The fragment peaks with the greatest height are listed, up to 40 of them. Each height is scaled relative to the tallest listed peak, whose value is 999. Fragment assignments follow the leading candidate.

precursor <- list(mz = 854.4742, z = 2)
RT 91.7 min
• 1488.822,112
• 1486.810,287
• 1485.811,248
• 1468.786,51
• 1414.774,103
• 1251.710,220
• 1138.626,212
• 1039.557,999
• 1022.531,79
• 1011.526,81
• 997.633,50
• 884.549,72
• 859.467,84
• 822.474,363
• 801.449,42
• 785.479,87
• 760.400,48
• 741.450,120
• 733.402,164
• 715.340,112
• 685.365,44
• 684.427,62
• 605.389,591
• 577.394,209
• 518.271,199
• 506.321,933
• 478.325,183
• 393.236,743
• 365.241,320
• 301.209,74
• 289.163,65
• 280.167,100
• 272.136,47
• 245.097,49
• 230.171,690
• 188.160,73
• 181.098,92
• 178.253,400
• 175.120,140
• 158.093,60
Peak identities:
m/z 158.093: y1-NH3+
m/z 175.120: y1+
m/z 230.171: tag ion
m/z 245.097: int(PM[+15.9949])
m/z 272.136: y2-NH3+
m/z 289.163: y2+
m/z 365.241: a1+
m/z 393.236: b1+
m/z 478.325: a2+
m/z 506.321: b2+
m/z 518.271: y4+
m/z 577.394: a3+
m/z 605.389: b3+
m/z 684.427: b4-H2O+
m/z 760.400: y6+
m/z 785.479: b5-CH4SO+
m/z 822.474: precursor-CH4SO++
m/z 859.467: y7+
m/z 884.549: b6-CH4SO+
m/z 997.633: b7-CH4SO+
m/z 1039.557: y9-CH4SO+
m/z 1138.626: y10-CH4SO+
m/z 1251.710: y11-CH4SO+
Match: [+229.1629]-YLVPM[+15.9949]VIEQTNR [fairly high, 95%]
PTMs: a TMT 6/10/11-plex tag on the N-terminus and oxidation on M5
Chemical formula: C73[13C]4H127N18[15N]O22S
Precursor mass error: +6.4 ppm
Matched intensity: 75%
Bonds covered: 8 of 11
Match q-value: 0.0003
Protein match: ATP-dependent Clp protease proteolytic subunit 2 (clpP2, Q24S49)
Termini: one end was not made by the enzyme

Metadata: Sample origin: Desulfitobacterium hafniense DCB-2. Sample details: strain: DCB-2; material: cells; extract: OFF-Gel peptide fraction; fraction: 07. Proteolysis: trypsin. Instrument: Orbitrap Fusion Lumos (fragmentation by HCD).